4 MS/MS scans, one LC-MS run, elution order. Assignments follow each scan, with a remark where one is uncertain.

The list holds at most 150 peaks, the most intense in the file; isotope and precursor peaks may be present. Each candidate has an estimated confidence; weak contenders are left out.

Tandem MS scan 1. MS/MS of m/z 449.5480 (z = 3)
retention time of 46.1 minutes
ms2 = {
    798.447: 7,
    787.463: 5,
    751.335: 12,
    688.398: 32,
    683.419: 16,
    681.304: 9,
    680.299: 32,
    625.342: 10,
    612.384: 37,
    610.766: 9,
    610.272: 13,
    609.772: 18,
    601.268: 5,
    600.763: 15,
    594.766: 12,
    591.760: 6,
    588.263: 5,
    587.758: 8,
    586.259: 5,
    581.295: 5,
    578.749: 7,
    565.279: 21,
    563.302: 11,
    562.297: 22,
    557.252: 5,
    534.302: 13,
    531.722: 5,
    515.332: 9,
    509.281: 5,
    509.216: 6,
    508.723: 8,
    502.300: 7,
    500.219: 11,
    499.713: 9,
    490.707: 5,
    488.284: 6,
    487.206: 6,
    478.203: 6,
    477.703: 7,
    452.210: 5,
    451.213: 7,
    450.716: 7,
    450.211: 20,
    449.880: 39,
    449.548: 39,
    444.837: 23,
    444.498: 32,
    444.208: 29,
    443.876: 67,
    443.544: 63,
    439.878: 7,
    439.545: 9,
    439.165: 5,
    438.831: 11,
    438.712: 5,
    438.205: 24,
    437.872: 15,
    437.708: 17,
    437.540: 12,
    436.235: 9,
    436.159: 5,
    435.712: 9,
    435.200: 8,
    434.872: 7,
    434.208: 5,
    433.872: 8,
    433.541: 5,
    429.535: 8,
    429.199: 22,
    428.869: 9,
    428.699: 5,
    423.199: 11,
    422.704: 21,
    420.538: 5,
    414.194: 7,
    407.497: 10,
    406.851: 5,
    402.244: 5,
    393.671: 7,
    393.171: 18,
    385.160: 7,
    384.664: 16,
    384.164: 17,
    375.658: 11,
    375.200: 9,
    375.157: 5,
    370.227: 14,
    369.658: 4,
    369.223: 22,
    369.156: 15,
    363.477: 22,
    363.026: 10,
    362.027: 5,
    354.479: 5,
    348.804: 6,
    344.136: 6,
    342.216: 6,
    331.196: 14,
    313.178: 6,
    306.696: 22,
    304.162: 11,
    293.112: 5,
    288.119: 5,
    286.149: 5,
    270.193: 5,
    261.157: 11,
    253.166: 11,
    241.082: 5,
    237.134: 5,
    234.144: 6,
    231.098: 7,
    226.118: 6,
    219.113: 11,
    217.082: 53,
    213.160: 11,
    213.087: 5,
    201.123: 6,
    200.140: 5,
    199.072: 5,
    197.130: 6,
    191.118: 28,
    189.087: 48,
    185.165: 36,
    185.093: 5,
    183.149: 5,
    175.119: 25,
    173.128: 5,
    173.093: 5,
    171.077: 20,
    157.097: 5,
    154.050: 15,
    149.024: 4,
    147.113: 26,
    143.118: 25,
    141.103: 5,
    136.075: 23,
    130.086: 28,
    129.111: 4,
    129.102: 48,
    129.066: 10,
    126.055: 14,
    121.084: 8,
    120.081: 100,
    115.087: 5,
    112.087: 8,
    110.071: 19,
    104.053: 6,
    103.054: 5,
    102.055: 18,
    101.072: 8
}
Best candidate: IRYESLTDPSK with a calcium ion in place of two protons (+37.947 Da) (unlocalised)
Probability: 0.90
Matched peaks: 102.06 E immonium; 112.09 R-NH3 immonium; 129.10 y1-H2O; 130.09 y1-NH3; 136.08 Y immonium; 147.11 y1; 157.10 y3-H2O(2+); 234.14 y2; 253.17 b2-NH3; 270.19 b2; 293.11 y5(2+); 331.20 y3; 384.16 y7-H2O(2+); 384.66 y7-H2O(2+) iso1; 393.17 y7(2+); 393.67 y7(2+) iso1; 443.54 p-H2O(3+); 443.88 p-NH3(3+); 444.21 p-NH3(3+) iso1; 449.55 p(3+); 449.88 p(3+) iso1; 450.21 p(3+) iso2; 499.71 b8-H2O(2+); 500.22 b8-H2O(2+) iso1; 508.72 b8(2+); 534.30 a4; 557.25 b9(2+); 562.30 b4; 563.30 b4 iso1; 591.76 b10-H2O(2+); 600.76 b10(2+); 601.27 b10(2+) iso1; 680.30 y6-H2O; 681.30 y6-H2O iso1

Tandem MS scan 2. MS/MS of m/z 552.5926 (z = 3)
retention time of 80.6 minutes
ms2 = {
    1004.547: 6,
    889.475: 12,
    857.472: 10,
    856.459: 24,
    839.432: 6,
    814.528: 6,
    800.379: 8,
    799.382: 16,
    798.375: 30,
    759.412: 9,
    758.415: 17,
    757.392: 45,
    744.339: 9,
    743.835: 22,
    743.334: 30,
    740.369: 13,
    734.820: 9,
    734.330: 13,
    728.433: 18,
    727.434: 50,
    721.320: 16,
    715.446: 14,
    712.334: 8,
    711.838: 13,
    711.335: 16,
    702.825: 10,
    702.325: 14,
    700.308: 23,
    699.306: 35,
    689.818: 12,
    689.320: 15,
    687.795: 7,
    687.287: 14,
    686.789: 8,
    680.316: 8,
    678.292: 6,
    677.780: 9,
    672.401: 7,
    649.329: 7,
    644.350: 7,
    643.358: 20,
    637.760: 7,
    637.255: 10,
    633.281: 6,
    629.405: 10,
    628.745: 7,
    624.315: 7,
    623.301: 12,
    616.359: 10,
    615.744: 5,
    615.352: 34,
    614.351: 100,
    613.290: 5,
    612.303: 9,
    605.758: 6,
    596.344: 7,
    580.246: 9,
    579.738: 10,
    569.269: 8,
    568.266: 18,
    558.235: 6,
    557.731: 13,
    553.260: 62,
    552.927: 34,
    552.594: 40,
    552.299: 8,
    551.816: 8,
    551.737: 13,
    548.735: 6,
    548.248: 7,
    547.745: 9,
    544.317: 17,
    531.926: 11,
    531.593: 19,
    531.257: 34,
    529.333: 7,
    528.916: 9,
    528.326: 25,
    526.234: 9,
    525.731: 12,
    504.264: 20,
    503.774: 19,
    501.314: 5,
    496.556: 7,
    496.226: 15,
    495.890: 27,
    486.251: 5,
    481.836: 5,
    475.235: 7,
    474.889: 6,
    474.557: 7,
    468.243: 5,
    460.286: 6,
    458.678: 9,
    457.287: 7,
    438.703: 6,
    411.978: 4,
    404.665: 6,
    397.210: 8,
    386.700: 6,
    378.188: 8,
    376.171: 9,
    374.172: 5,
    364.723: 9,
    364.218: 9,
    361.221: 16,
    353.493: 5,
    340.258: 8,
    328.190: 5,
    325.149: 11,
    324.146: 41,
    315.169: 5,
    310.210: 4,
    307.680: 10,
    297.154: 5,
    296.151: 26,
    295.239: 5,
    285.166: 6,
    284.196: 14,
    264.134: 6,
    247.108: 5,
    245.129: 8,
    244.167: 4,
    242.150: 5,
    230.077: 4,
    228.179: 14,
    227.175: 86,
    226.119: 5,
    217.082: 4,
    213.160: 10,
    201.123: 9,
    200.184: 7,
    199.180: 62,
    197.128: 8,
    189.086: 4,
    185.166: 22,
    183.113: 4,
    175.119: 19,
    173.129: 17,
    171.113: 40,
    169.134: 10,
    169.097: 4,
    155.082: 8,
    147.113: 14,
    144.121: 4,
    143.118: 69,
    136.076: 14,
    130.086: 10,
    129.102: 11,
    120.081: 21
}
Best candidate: AVLVDLEP[+15.9949]GTMDSVR + a calcium ion in place of two protons (+37.947 Da) (site open)
Probability: 0.50
Also possible: AVLVDLEPGTM[+15.9949]DSVR + a calcium ion in place of two protons (+37.947 Da) (site open), 0.40
Positional isomers that this scan does not fully resolve.
Matched peaks, taking the likeliest candidate: 143.12 a2; 144.12 a2 iso1; 171.11 b2; 175.12 y1; 284.20 b3; 361.22 y3; 458.68 y8(2+); 495.89 y13(3+); 496.23 y13(3+) iso1; 496.56 y13(3+) iso2; 528.92 y14(3+); 552.59 p(3+); 552.93 p(3+) iso1; 553.26 p(3+) iso2; 579.74 y10(2+); 628.75 y11-NH3(2+); 637.26 y11(2+); 637.76 y11(2+) iso1; 677.78 y12-H2O(2+); 686.79 y12(2+); 687.29 y12(2+) iso1; 734.33 y13-H2O(2+); 734.82 y13-NH3(2+); 743.33 y13(2+); 743.84 y13(2+) iso1; 744.34 y13(2+) iso2

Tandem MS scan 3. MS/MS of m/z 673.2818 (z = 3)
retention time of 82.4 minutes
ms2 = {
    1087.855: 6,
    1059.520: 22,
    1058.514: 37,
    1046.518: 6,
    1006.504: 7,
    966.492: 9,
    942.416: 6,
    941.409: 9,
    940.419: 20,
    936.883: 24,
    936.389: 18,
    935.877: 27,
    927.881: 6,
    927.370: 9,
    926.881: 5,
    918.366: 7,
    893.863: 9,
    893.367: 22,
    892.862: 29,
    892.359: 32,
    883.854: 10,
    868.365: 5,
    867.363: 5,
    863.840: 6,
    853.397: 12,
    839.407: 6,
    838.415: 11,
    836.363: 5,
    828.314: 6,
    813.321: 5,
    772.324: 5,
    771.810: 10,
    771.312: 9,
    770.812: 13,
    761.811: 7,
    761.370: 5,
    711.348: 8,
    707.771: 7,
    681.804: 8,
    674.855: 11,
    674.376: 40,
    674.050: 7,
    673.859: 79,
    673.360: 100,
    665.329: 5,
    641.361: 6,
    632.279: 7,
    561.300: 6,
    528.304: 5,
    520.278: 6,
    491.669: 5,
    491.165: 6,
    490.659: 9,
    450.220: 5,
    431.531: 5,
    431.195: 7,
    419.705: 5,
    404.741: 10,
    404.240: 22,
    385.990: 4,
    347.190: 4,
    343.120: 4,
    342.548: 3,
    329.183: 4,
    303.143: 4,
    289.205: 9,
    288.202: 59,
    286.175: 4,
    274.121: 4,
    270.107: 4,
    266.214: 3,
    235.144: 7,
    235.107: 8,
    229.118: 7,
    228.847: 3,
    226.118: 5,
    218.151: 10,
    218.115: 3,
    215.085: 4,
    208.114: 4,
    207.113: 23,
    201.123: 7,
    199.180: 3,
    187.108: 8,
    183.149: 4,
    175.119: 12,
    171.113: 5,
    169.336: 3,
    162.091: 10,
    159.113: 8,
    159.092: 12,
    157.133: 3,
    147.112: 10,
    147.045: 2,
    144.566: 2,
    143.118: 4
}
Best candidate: FSGWYDADLSPAGHEEAK plus a potassium ion in place of a proton (+37.956 Da), site not determined
Probability: 0.40
Matched peaks: 147.11 y1; 159.09 W immonium; 201.12 y2-NH3; 207.11 a2; 218.15 y2; 226.12 int(PAG); 235.11 b2; 274.12 b3-H2O; 329.18 y3-H2O; 347.19 y3; 419.71 y8(2+); 761.81 y14-H2O(2+); 770.81 y14(2+); 771.31 y14(2+) iso1; 771.81 y14(2+) iso2; 838.42 y8; 863.84 y15(2+); 883.85 y16-NH3(2+); 892.36 y16(2+); 892.86 y16(2+) iso1; 893.37 y16(2+) iso2; 893.86 y16(2+) iso3; 926.88 y17-H2O(2+); 927.37 b17-H2O(2+); 935.88 y17(2+)

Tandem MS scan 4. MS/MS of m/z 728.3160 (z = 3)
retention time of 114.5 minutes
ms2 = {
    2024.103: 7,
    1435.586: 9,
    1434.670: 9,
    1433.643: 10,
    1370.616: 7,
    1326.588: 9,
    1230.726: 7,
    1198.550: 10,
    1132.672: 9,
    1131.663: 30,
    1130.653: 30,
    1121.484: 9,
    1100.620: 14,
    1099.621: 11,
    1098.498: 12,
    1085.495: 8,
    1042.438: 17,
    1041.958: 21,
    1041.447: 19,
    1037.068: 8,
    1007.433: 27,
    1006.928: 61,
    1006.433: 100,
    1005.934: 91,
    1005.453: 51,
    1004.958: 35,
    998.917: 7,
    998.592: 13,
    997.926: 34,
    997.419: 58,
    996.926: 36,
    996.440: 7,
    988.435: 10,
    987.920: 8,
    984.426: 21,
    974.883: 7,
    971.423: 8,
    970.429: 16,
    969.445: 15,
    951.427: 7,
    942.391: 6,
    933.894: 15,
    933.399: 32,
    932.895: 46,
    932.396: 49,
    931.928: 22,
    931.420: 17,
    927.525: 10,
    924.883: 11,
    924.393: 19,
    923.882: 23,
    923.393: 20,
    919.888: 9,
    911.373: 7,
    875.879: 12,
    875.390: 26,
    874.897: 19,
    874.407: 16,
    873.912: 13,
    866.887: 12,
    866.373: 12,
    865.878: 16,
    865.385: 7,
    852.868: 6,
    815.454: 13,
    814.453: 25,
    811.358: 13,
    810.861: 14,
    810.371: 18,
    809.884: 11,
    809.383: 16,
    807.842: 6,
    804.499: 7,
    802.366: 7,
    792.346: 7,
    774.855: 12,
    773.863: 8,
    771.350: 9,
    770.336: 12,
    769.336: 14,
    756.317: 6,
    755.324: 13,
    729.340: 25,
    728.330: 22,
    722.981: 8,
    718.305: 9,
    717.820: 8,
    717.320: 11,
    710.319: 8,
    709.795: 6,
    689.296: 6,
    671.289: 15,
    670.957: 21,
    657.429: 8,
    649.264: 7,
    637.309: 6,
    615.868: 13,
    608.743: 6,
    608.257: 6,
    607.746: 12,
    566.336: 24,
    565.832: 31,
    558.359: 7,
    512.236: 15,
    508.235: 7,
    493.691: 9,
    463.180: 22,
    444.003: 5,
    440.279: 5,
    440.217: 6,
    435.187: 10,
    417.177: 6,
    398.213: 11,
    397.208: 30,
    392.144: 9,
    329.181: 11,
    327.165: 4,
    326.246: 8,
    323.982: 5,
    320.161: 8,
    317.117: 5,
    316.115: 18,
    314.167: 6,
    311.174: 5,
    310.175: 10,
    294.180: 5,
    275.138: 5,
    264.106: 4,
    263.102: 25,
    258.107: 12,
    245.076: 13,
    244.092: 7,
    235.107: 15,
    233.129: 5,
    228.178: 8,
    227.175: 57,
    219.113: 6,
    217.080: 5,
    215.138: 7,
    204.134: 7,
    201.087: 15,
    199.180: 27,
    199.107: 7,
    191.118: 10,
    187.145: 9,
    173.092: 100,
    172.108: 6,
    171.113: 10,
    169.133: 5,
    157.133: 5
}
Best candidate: TAFDEAIAELDTLNEDSYK with a calcium ion in place of two protons (+37.947 Da) (unlocalised)
Probability: 0.90
Matched peaks: 173.09 b2; 199.11 y3(2+); 310.18 y2; 311.17 int(TLN-H2O); 316.12 int(DEA); 317.12 int(DEA) iso1; 320.16 b3; 329.18 int(TLN); 392.14 int(FDE); 397.21 y3; 398.21 y3 iso1; 417.18 b4-H2O; 435.19 b4; 463.18 int(AFDE); 512.24 y4; 670.96 y17(3+); 671.29 y17(3+) iso1; 709.80 y12-NH3(2+); 718.31 y12(2+); 755.32 y6; 774.86 y13(2+); 810.37 y14(2+); 865.88 y15-H2O(2+); 866.37 y15-H2O(2+) iso1; 874.90 y15(2+); 923.39 y16-H2O(2+); 923.88 y16-NH3(2+); 932.40 y16(2+); 932.90 y16(2+) iso1; 933.40 y16(2+) iso2; 933.89 y16(2+) iso3; 951.43 y8-H2O; 969.45 y8; 996.93 y17-H2O(2+); 997.42 y17-NH3(2+); 997.93 y17-NH3(2+) iso1; 1005.93 y17(2+); 1006.43 y17(2+) iso1; 1006.93 y17(2+) iso2; 1007.43 y17(2+) iso3; 1041.45 y18(2+); 1041.96 y18(2+) iso1; 1435.59 y12

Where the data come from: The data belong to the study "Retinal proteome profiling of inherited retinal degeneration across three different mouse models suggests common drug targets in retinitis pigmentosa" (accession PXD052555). The sample was sourced from Mus musculus. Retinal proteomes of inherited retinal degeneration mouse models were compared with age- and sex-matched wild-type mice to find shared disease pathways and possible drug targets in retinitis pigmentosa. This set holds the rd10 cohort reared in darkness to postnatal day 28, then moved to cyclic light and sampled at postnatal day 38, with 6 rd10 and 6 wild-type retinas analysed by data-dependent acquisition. The sample: material: retina; genotype: wild type; health: healthy; time: postnatal day 38; setting: dark rearing to postnatal day 28, then cyclic light rearing for 9 days; sex: female. The proteins had been digested by trypsin. Mass spectrometer Q Exactive, fragmentation HCD.